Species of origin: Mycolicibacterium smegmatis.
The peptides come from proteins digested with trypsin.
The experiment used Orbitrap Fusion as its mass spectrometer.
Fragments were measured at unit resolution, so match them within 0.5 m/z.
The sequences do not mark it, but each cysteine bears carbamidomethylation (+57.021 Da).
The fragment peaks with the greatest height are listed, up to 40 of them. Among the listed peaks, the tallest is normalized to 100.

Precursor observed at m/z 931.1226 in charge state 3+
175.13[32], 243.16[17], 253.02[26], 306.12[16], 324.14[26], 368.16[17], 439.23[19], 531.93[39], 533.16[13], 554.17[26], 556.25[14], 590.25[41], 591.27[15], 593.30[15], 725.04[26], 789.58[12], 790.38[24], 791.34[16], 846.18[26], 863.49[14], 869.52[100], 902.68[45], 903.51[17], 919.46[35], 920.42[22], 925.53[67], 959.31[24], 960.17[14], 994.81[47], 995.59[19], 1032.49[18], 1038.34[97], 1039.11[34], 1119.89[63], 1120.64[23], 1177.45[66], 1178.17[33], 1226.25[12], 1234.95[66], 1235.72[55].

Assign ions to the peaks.
175.13 = y_1+, 593.30 = y_5+, 531.93 = y_9++, 725.04 = y_13++, 789.58 = y_14++, 846.18 = y_15++, 902.68 = y_16++, 959.31 = y_17++, 994.81 = y_18++, 1038.34 = y_19++, 1119.89 = y_20++, 1234.95 = y_22++, 869.52 = y_23+++, 324.14 = b_3+, 439.23 = b_4+, 554.17 = b_5+, 306.12 = b_3-H2O+, 1177.45 = y_21++ or y_10+

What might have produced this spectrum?
ADHDDYSAILLESLADRLAEAFAER
P(correct): 99%
Alternative assignments: none in contention

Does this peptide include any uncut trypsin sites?
Cleavage did not occur after R17; the total is 1.

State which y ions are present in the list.
y1, y5, y9, y13, y14, y15, y16, y17, y18, y19, y20, y22 and y23.

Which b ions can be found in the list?
b3, b4 and b5.

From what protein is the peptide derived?
Methionine synthase (metH, A0QZX6), residues 1096 to 1120.